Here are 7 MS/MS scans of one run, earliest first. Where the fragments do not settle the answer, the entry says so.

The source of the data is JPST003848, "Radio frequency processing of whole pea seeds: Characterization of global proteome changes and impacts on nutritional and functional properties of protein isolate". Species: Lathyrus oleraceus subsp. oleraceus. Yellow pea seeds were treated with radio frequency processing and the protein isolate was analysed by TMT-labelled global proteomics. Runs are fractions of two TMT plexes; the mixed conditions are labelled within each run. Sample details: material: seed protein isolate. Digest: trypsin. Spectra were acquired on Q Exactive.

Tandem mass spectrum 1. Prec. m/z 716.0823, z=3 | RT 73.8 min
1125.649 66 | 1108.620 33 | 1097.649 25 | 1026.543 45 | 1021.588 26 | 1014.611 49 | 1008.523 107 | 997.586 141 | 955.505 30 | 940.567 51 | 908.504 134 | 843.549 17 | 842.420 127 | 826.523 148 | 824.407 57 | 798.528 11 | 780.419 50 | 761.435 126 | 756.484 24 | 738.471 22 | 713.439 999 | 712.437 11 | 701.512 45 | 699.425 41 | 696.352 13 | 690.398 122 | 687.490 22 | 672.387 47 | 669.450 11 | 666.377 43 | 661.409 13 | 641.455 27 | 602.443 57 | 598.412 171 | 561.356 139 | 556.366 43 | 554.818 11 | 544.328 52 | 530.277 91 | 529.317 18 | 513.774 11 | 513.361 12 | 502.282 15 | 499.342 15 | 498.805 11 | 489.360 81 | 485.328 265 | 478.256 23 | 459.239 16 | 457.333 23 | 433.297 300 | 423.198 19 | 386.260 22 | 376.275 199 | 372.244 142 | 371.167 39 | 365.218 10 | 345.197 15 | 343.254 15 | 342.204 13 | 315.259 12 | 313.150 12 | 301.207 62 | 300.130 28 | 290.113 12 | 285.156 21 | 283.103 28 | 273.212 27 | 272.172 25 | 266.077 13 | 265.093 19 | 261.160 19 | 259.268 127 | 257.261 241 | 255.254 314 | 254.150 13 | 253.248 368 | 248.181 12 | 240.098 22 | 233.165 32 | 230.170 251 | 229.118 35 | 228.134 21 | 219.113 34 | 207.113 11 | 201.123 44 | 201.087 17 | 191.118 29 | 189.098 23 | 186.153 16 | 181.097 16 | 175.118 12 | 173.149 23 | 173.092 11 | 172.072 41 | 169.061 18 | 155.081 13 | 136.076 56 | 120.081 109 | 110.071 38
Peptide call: [TMT6plex]-AALLDINGQIFAEQGK[TMT6plex]
Probability: 0.99
Fragment assignments:
ion	m/z
y1	376.275
y2	433.297
y3	561.356
y4	690.398
y5	761.435
y6	908.504
y7	1021.588
b1	301.207
b2	372.244
b3	485.328
b4	598.412
b5	713.439
b6	826.523
b7	940.567
b8	997.586
b9	1125.649
y3-NH3	544.328
y4-H2O	672.387
b9-NH3	1108.620
a1	273.212
a3	457.333
a6	798.528
a9	1097.649
internal-NG	172.072
internal-AE-CO	173.092
internal-FA-CO	191.118
internal-AE	201.087
internal-LD-CO	201.123
internal-FA	219.113
internal-IN	228.134
internal-LD	229.118
internal-IF-CO	233.165
internal-IF	261.160
internal-ING	285.156
internal-NGQ	300.130
internal-LLD	342.204
imm. F	120.081
tag ion	230.170

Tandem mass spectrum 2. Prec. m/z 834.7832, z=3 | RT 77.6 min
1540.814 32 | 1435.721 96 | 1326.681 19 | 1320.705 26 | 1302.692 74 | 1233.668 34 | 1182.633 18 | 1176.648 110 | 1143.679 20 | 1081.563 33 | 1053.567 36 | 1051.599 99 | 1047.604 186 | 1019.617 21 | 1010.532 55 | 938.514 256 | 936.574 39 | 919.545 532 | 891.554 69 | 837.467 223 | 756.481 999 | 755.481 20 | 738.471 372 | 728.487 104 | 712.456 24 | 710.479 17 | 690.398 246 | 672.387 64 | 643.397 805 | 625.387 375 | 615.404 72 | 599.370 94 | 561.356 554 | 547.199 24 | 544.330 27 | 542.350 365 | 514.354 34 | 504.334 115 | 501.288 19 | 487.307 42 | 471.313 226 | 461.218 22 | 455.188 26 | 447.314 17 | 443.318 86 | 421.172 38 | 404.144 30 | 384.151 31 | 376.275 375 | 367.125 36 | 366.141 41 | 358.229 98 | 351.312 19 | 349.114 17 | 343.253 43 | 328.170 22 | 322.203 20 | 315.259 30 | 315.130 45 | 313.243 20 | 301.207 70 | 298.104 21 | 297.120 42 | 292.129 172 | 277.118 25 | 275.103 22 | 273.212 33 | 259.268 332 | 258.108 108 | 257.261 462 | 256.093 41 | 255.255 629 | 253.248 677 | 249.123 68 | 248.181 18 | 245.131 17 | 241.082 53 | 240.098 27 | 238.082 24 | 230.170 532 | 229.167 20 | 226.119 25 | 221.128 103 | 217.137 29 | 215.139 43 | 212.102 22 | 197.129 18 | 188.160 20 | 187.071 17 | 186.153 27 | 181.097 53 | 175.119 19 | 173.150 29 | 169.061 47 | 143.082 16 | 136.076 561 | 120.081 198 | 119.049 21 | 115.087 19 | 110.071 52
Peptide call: [TMT6plex]-AGLATLYQEGSMLTFEGQK[TMT6plex]
Probability: 0.99
Source protein: Nuclear transport factor 2A (KIW84_071952, A0A9D4VLY8)
Fragment assignments:
ion	m/z
y1	376.275
y2	504.334
y3	561.356
y4	690.398
y5	837.467
y6	938.514
y7	1051.599
y8	1182.633
y10	1326.681
b1	301.207
b2	358.229
b3	471.313
b4	542.350
b5	643.397
b6	756.481
b7	919.545
b8	1047.604
b9	1176.648
b10	1233.668
b11	1320.705
y2-NH3	487.307
y3-NH3	544.330
y4-H2O	672.387
b5-H2O	625.387
b6-H2O	738.471
b11-H2O	1302.692
a1	273.212
a3	443.318
a4	514.354
a5	615.404
a6	728.487
a7	891.554
internal-EG-H2O	169.061
internal-EG	187.071
internal-TL-H2O	197.129
internal-TL	215.139
internal-ML-CO	217.137
internal-TF-CO	221.128
internal-QE-H2O	240.098
internal-ML	245.131
internal-TF	249.123
internal-QE	258.108
internal-FE	277.118
internal-YQ	292.129
internal-QEG-H2O	297.120
internal-QEG	315.130
internal-YQE	421.172
imm. F	120.081
imm. Y	136.076
tag ion	230.170

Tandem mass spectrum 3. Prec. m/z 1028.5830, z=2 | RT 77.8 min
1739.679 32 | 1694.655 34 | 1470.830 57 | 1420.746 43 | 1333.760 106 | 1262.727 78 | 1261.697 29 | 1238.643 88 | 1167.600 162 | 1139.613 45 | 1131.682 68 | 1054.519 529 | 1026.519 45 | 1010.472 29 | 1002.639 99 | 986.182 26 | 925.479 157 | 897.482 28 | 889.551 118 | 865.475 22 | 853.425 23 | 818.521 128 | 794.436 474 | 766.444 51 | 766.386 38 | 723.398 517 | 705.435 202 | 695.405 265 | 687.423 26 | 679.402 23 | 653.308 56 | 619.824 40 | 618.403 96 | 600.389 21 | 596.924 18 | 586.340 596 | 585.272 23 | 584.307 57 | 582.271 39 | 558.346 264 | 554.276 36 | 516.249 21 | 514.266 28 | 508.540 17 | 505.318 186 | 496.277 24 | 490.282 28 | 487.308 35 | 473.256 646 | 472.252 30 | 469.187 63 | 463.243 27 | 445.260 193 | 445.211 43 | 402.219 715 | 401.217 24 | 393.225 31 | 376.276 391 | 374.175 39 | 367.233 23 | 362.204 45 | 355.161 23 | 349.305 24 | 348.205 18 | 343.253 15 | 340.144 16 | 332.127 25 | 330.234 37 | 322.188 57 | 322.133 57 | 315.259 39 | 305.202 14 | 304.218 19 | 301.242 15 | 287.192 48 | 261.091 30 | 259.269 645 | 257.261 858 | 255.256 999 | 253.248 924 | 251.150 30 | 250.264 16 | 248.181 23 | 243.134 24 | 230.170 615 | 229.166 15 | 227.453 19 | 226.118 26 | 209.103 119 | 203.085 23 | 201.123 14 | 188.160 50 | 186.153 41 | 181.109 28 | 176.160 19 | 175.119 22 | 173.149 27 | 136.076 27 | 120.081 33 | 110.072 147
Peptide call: [TMT6plex]-GDALHAMELALSLEK[TMT6plex]
Probability: 0.99
Fragment assignments:
ion	m/z
y1	376.276
y2	505.318
y3	618.403
y4	705.435
y5	818.521
y6	889.551
y7	1002.639
y8	1131.682
y9	1262.727
y10	1333.760
y11	1470.830
b1	287.192
b2	402.219
b3	473.256
b4	586.340
b5	723.398
b6	794.436
b7	925.479
b7 2+	463.243
b8	1054.519
b9	1167.600
b9 2+	584.307
b10	1238.643
b10 2+	619.824
y2-H2O	487.308
y3-H2O	600.389
y4-H2O	687.423
b12-H2O	1420.746
a3	445.260
a4	558.346
a5	695.405
a6	766.444
a7	897.482
a8	1026.519
a9	1139.613
internal-HA-CO	181.109
internal-LS	201.123
internal-AM	203.085
internal-HA	209.103
internal-EL	243.134
internal-LH	251.150
internal-ME	261.091
internal-ALH	322.188
internal-AME	332.127
internal-HAM	340.144
internal-MEL	374.175
internal-ALHA	393.225
internal-AMEL	445.211
internal-HAME	469.187
imm. H	110.072
tag ion	230.170

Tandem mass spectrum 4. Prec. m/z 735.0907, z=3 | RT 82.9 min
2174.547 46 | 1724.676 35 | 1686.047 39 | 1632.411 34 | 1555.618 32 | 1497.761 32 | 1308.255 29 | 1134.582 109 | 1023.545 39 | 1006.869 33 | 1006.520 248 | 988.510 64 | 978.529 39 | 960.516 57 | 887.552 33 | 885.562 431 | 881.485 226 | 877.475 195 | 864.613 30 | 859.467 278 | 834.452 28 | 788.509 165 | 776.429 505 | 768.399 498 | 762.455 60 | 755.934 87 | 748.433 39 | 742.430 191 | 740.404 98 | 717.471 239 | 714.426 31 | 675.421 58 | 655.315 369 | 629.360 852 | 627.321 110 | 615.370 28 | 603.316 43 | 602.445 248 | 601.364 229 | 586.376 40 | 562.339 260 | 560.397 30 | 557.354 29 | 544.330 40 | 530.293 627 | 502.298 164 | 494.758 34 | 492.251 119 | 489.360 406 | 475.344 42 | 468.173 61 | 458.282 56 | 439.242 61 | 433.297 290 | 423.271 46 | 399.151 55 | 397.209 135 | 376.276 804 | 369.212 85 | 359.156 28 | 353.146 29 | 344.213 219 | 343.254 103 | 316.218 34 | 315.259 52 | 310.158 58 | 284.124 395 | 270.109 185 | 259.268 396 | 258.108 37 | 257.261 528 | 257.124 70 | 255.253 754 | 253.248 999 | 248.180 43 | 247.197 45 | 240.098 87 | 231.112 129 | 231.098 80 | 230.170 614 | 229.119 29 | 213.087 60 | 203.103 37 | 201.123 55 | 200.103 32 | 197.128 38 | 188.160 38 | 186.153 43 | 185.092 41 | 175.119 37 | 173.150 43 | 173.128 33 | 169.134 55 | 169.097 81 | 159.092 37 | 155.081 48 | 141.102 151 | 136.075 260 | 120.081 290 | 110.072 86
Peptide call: [TMT6plex]-NWVFTEQALPADLIK[TMT6plex]
Probability: 0.99
Fragment assignments:
ion	m/z
y1	376.276
y2	489.360
y3	602.445
y4	717.471
y5	788.509
y6	885.562
y11 2+	714.426
b1	344.213
b2	530.293
b3	629.360
b4	776.429
b5	877.475
b6	1006.520
b7	1134.582
b5-H2O	859.467
b6-H2O	988.510
a1	316.218
a2	502.298
a3	601.364
a4	748.433
a6	978.529
internal-PAD	284.124
internal-TEQ	359.156
internal-LPAD	397.209
imm. F	120.081
imm. W	159.092
tag ion	230.170

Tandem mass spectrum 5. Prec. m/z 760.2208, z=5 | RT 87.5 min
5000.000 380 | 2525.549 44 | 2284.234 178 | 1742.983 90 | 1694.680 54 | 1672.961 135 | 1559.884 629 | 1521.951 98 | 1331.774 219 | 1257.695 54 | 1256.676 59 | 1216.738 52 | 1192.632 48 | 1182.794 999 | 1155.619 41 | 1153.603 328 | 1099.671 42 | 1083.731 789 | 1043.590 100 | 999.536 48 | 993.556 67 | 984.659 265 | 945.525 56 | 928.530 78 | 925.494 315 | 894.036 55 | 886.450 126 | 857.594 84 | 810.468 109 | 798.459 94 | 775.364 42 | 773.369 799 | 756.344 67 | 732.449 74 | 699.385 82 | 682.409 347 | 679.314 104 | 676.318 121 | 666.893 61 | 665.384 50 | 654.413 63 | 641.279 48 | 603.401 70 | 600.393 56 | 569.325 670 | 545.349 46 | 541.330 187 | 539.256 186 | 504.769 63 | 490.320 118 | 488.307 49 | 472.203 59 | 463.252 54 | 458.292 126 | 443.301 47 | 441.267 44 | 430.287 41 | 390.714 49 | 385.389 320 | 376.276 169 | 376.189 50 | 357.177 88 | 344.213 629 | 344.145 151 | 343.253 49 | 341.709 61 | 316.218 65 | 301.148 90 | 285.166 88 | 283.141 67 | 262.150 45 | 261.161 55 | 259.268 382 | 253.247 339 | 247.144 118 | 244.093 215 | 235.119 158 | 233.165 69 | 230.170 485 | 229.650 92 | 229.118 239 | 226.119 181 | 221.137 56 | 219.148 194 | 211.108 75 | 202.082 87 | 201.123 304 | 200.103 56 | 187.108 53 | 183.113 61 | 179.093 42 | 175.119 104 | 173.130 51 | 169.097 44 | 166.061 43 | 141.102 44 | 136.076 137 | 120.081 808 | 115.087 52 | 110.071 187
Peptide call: [TMT6plex]-NPQLQDLDIFVNSVEIK[TMT6plex]EGSLLLPHYNSR
Probability: 0.50
Alternatives: [TMT6plex]-NPQLQDLDIFVNSVEIK[TMT6plex]EGSILLPHYNSR (0.50)
Mass alone cannot separate the I and L versions.
Fragment assignments (first sequence):
ion	m/z
y1	175.119
y2	262.150
y4	539.256
y5	676.318
y6	773.369
y7	886.450
y8	999.536
y11	1256.676
y13	1742.983
y14 2+	928.530
b1	344.213
b2	441.267
b3	569.325
b4	682.409
b5	810.468
b6	925.494
b8	1153.603
y6-NH3	756.344
b4-NH3	665.384
a1	316.218
a3	541.330
a4	654.413
internal-VNS-H2O	283.141
internal-VNS	301.148
internal-DLD	344.145
internal-LQD	357.177
internal-DIF	376.189
internal-QDLD	472.203
internal-EIK[TMT6plex]	600.393
imm. H	110.071
imm. F	120.081
imm. Y	136.076
tag ion	230.170

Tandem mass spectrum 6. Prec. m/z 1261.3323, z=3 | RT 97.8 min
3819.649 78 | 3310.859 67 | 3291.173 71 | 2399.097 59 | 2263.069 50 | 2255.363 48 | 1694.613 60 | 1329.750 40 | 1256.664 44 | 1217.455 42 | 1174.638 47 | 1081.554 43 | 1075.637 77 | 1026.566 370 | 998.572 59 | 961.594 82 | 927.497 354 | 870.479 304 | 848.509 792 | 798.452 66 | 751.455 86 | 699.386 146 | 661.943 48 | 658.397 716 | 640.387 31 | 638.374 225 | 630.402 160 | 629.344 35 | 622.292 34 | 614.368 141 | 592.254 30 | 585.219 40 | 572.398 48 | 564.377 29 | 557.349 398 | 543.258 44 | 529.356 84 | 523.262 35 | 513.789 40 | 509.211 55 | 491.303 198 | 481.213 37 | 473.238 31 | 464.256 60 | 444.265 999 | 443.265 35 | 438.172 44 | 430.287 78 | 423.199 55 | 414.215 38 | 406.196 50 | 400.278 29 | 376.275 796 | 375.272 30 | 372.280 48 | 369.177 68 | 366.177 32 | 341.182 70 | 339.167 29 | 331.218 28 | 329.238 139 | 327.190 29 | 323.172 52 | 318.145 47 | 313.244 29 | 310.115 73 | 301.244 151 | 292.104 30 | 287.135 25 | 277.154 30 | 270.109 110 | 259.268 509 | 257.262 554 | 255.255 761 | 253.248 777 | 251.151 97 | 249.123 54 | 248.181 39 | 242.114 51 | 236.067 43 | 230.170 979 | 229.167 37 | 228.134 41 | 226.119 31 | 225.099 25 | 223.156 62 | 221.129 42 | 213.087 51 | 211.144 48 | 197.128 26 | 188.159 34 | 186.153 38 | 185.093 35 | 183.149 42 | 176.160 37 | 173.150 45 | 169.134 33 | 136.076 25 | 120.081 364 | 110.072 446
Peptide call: [TMT6plex]-VDLTPDGVFTFSATAGAGDHLYELNLPLFDK[TMT6plex]
Probability: 0.90
Source protein: Co-chaperone protein p23 (KIW84_064525, A0A9D5A8A6)
Fragment assignments:
ion	m/z
y1	376.275
y2	491.303
y3	638.374
y4	751.455
y5	848.509
y6	961.594
y7	1075.637
b1	329.238
b2	444.265
b3	557.349
b4	658.397
b6	870.479
b7	927.497
b8	1026.566
b4-H2O	640.387
b10-H2O	1256.664
a1	301.244
a3	529.356
a4	630.402
a8	998.572
internal-LP-CO	183.149
internal-PD-CO	185.093
internal-LP	211.144
internal-PD	213.087
internal-FT-CO	221.129
internal-HL-CO	223.156
internal-LN	228.134
internal-FT	249.123
internal-HL	251.151
internal-PDG	270.109
internal-LY	277.154
internal-GDH	310.115
internal-DHL	366.177
internal-PDGV	369.177
internal-LYE	406.196
internal-HLY	414.215
internal-GDHL	423.199
internal-PLFD	473.238
internal-HLYE	543.258
imm. H	110.072
imm. F	120.081
imm. Y	136.076
tag ion	230.170

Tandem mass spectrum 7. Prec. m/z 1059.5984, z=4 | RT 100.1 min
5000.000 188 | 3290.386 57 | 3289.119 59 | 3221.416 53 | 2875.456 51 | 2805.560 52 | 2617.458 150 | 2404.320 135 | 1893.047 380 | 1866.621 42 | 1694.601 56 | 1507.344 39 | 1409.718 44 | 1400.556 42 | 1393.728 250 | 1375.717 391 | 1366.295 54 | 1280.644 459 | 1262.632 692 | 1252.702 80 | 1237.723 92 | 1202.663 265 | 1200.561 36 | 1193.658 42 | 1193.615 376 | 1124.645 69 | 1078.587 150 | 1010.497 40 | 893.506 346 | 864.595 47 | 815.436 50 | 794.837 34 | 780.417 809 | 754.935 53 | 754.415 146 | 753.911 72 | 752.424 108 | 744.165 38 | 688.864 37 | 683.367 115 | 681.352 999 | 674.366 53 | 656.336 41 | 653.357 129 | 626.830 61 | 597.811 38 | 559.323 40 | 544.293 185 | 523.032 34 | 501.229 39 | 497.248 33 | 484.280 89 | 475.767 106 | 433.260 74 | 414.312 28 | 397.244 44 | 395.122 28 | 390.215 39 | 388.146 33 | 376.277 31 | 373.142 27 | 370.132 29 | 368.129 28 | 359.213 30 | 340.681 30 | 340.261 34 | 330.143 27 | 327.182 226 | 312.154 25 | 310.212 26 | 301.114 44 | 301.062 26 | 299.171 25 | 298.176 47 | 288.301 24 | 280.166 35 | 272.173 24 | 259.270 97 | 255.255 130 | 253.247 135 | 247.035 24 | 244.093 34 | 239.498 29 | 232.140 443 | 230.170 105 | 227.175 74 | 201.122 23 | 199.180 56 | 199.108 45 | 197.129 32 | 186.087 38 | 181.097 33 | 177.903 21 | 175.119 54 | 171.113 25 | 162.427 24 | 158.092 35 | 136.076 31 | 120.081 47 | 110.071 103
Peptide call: [TMT6plex]-EAGGHVIGQDSLILLVPTVVDLVGDRDIPVIAAGGIVDGR
Probability: 0.99
Source protein: Uncharacterized protein (KIW84_053655, A0A9D5AJ26)
Fragment assignments:
ion	m/z
y1	175.119
y2	232.140
y5	559.323
y5 2+	280.166
y9	815.436
y12	1124.645
y13	1237.723
y15 2+	754.935
y19	1893.047
y24	2404.320
y24 2+	1202.663
b1	359.213
b4	544.293
b5	681.352
b6	780.417
b7	893.506
b8 2+	475.767
b9	1078.587
b10	1193.615
b11	1280.644
b12	1393.728
b13 2+	753.911
y1-NH3	158.092
y3-NH3	330.143
y7-NH3	656.336
y24-H2O 2+	1193.658
b11-H2O	1262.632
b12-H2O	1375.717
a5	653.357
a6	752.424
internal-IG	171.113
internal-PT-H2O	181.097
internal-GQ	186.087
internal-VP	197.129
internal-PT	199.108
internal-LI-CO	199.180
internal-SL	201.122
internal-LI	227.175
internal-QD	244.093
internal-VPT	298.176
internal-IGQ	299.171
internal-GQD	301.114
internal-LVP	310.212
internal-LIL	340.261
internal-GQDS	388.146
internal-VPTV	397.244
imm. H	110.071
tag ion	230.170